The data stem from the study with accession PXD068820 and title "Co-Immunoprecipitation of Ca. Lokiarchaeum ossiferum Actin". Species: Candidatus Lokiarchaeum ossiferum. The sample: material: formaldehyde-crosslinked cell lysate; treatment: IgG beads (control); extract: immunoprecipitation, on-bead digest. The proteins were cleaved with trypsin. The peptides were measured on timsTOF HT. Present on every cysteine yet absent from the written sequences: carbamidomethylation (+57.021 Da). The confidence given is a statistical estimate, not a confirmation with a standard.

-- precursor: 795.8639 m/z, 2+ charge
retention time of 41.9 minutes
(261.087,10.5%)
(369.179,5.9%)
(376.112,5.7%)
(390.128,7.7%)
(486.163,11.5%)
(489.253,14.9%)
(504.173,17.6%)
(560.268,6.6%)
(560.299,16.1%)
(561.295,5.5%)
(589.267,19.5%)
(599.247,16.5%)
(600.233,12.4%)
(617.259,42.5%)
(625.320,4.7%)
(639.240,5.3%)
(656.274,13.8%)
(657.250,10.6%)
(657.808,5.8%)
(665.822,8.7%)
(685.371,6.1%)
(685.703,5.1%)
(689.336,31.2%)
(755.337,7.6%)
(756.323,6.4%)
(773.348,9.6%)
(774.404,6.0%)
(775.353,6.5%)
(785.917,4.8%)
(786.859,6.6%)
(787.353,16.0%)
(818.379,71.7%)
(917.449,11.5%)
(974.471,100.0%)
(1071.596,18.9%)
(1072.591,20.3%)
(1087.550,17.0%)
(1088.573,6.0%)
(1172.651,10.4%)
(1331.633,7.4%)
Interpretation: EMENLGVEEAWQR [secure]
Molecular formula: C67H103N19O24S
Bond coverage: 9 of 12
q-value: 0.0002
Protein's organism: Candidatus Lokiarchaeum
Stretches of unproven order: E1-M2, W11-R13
Assignments: 974.471 y8 | 818.379 y6 | 617.259 b5 | 689.336 y5 | 589.267 a5 | 504.173 b4 | 1087.550 y9 | 599.247 b5-H2O | 560.299 y4 | 787.353 precursor-NH3²⁺ | 489.253 y3 | 656.274 b6-H2O | 600.233 b5-NH3 | 486.163 b4-H2O | 917.449 y7 | 657.250 b6-NH3 | 261.087 b2 | 773.348 b7 | 665.822 y11²⁺ | 390.128 b3 | 755.337 b7-H2O | 786.859 precursor-H2O²⁺ | 756.323 b7-NH3